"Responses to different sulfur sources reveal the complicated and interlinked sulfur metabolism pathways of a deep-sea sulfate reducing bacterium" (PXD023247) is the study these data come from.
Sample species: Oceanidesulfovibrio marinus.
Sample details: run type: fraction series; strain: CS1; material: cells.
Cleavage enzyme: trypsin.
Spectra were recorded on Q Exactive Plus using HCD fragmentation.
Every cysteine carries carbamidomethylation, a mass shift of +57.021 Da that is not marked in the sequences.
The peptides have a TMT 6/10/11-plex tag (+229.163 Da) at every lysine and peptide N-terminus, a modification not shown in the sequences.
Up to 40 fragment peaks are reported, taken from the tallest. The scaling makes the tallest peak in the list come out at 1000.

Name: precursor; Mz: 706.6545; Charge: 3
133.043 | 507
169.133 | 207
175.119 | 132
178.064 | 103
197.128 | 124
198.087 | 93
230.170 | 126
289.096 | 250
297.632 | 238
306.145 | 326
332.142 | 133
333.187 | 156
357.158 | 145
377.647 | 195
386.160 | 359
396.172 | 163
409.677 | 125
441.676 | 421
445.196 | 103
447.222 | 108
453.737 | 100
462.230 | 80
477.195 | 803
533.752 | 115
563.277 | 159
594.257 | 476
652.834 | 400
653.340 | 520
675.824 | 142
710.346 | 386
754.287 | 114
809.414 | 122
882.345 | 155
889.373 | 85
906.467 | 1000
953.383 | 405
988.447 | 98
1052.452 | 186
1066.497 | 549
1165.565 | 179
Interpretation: CGM(ox)CQAVCPVFTETGR (0.99)
Elemental formula: C83[13C]4H141N24[15N]O28S4 | Monoisotopic mass: 2116.9365 Da | Precursor error: +2.4 ppm | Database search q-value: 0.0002 | Source protein: Glycolate oxidase iron-sulfur subunit (DQK91_10495, A0A6P1ZFR7) | Protein positions: 24-39 | Residues whose order the peaks leave open: C1-G2, T14-G15
Fragment assignments: y8 at 906.47, y9 at 1066.50, imm C(cam) at 133.04, b3 at 594.26, b6 at 953.38, y6 at 710.35, int. CQ at 289.10, int. PV-CO at 169.13, b7 at 1052.45, y10 at 1165.57, y5 at 563.28, y3 at 333.19, b5 at 882.35, int. VCP at 357.16, int. TET at 332.14, y1 at 175.12, intact tag at 230.17, int. PV at 197.13, y7 at 809.41, y9++ at 533.75, b4 at 754.29, b2 at 447.22, y8++ at 453.74, b7-CH4SO at 988.45, y4 at 462.23